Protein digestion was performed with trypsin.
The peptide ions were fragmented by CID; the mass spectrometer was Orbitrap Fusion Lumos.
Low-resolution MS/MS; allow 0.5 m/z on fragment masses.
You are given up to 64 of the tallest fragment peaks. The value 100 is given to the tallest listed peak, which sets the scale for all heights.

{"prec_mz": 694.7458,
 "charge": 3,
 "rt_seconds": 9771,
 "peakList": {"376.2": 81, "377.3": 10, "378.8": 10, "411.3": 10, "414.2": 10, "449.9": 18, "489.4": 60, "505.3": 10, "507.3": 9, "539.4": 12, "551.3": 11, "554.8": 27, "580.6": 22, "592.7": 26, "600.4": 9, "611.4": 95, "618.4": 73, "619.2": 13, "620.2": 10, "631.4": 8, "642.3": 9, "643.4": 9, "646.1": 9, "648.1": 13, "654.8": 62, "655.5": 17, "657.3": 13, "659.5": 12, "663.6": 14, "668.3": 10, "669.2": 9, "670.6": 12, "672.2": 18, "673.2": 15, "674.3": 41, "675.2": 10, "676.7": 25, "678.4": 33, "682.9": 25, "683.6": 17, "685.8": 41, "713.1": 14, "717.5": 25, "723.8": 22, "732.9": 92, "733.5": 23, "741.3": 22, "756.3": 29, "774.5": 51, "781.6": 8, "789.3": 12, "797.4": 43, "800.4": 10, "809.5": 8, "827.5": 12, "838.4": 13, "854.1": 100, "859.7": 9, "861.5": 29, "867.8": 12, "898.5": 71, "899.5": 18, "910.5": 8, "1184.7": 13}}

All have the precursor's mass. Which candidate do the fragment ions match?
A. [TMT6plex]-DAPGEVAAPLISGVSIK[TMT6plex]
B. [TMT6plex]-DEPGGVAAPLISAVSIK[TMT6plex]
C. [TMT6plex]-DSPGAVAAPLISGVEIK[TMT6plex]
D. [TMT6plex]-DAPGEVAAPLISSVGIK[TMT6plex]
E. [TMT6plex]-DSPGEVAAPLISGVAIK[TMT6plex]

[TMT6plex]-DSPGAVAAPLISGVEIK[TMT6plex], candidate C. Matched b and y fragment ions: 4 for A, 4 for B, 14 for C, 3 for D and 3 for E.

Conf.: near certain
Marked peaks: b16^2+ 854.1, b11^2+ 611.4, b14^2+ 732.9, y1 376.2, y3 618.4, b8 898.5, b12^2+ 654.8, y2 489.4, y5 774.5, b15^2+ 797.4, b13-18^2+ 674.3, b6 756.3, y6 861.5, b10^2+ 554.8, y4 717.5, b8^2+ 449.9, b8 iso1 899.5, b13^2+ 683.6, b5 657.3, y9 1184.7, b7 827.5, y1 iso1 377.3, b2-18 or b7^2+ 414.2, y3-18 600.4